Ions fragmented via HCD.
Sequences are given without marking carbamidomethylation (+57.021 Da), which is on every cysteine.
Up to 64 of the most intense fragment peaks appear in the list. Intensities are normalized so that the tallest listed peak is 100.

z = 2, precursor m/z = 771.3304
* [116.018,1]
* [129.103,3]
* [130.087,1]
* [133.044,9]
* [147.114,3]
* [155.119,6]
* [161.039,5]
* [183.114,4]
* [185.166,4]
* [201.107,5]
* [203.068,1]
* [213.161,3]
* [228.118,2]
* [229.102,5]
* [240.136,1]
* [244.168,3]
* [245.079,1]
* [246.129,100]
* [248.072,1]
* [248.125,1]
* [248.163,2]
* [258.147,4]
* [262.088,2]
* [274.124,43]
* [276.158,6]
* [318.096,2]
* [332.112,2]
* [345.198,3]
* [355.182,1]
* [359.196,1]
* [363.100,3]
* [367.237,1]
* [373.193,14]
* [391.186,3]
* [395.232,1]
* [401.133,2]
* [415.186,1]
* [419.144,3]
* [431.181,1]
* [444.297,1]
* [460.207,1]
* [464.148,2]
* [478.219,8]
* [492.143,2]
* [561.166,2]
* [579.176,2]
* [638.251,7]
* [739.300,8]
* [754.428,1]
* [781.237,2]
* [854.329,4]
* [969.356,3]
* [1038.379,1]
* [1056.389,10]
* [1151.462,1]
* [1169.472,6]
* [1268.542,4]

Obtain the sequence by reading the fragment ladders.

Precursor neutral mass is 1540.646 Da (m/z 771.3304, charge state 2+).

y series | from C-terminus | start H2O + H+ (19.018):
y1 147.114: +128.096 = K
y2 276.158: +129.044 = E
y3 391.186: +115.028 = D
y4 478.219: +87.033 = S
y5 638.251: +160.032 = C(+57.02)
y6 739.300: +101.049 = T
y7 854.329: +115.029 = D
y8 969.356: +115.027 = D
y9 1056.389: +87.033 = S
y10 1169.472: +113.083 = L/I
y11 1268.542: +99.070 = V
From the final y ion to the full peptide (MH+): 273.11 = a gap, perhaps C(+57.02) + L/I, or S + W

The b ladder begins at 1.007 (a proton) and is read from the N-terminus:
b2 274.124: +273.117 = a gap, perhaps C(+57.02) + L/I, or S + W
b3 373.193: +99.069 = V

These steps get as far as [273.117 Da]VLSDDTCSDEK, leaving the gaps open. Mass does not tell L from I, so L stands for either.

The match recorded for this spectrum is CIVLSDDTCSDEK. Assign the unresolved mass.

- C[Carbamidomethyl]I: calculated 273.115, observed 273.117
Peptide mass: 1540.639 Da (calculated).

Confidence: 99%
Labelled peaks:
ion	m/z
y1-H2O	129.103
y1-NH3	130.087
a1	133.044
y1	147.114
internal IV-CO	185.166
internal SD	203.068
internal IV	213.161
internal DE	245.079
a2	246.129
internal CS	248.072
y2-H2O	258.147
internal TC	262.088
b2	274.124
y2	276.158
internal SDD	318.096
internal DDT	332.112
a3	345.198
b3-H2O	355.182
internal CSD	363.100
b3	373.193
y3	391.186
internal SDDT	419.144
internal LSDD	431.181
y4-H2O	460.207
internal DTCS	464.148
y4	478.219
internal DDTC	492.143
y5	638.251
y6	739.300
y7	854.329
y8	969.356
y9-H2O	1038.379
y9	1056.389
y10	1169.472
y11	1268.542